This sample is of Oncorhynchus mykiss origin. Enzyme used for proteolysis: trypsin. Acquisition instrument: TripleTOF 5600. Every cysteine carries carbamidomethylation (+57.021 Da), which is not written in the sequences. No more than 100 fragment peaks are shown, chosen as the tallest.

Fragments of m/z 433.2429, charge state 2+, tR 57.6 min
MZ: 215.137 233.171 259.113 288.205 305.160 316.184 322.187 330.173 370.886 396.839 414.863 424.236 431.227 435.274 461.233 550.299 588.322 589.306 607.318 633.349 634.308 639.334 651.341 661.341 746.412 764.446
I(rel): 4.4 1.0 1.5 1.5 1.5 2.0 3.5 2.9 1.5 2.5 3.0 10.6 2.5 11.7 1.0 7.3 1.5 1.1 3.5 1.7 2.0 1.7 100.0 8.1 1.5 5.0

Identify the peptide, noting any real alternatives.
TLTDLFR (99%)

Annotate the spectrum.
651.341 is y5, 435.274 is y3, 424.236 is p-H2O++, 550.299 is y4, 215.137 is b2, 322.187 is y2, 316.184 is b3, 634.308 is y5-NH3, 305.160 is y2-NH3, 746.412 is y6-H2O